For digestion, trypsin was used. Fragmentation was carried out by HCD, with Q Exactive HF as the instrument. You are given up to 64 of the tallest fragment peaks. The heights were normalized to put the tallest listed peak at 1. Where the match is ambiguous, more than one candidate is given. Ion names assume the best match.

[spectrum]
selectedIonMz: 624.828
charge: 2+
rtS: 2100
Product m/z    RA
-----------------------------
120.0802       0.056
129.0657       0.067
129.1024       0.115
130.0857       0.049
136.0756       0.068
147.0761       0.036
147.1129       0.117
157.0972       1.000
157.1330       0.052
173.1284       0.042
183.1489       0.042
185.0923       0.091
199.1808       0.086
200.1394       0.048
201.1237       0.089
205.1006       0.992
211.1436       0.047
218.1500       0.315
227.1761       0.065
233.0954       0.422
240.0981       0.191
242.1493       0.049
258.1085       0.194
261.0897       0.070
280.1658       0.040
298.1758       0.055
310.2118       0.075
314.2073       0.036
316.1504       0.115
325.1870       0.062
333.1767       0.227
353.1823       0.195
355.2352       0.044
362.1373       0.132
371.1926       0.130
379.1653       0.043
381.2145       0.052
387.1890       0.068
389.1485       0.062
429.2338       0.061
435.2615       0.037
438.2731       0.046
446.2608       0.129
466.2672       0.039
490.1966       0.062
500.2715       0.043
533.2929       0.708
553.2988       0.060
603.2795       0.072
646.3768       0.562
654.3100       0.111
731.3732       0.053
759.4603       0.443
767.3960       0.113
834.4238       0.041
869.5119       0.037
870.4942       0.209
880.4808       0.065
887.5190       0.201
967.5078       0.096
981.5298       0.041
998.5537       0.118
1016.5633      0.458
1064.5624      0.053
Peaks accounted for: y1 at 147.1129, y2 at 218.1500, y3 at 333.1767, y4 at 446.2608, y5 at 533.2929, y6 at 646.3768, y7 at 759.4603, y8 at 887.5190, y9 at 1016.5633, b2 at 233.0954, b3 at 362.1373, b4 at 490.1966, b5 at 603.2795, y1-H2O at 129.1024, y1-NH3 at 130.0857, y2-H2O at 200.1394, y2-NH3 at 201.1237, y3-NH3 at 316.1504, y4-NH3 at 429.2338, y8-H2O at 869.5119, y8-NH3 at 870.4942, y8-H2O 2+ at 435.2615, y9-H2O at 998.5537, y9-NH3 2+ at 500.2715, a2 at 205.1006, internal LI-CO at 199.1808, internal LI at 227.1761, internal EQ-H2O at 240.0981, internal QL at 242.1493, internal EQ at 258.1085, internal ME at 261.0897, internal LIS at 314.2073, internal EQL-H2O at 353.1823, internal QLI at 355.2352, internal EQL at 371.1926, internal SLDA at 387.1890, internal MEQ at 389.1485
Putative peptide: TMEQLISLDAK
Conf.: 99%
Alternatives: none in contention
Modified residues: none
Formula: C53H93N13O19S
Explained intensity: 73%
Cleavages seen: 9 of 10
Stretches of unproven order: T1-M2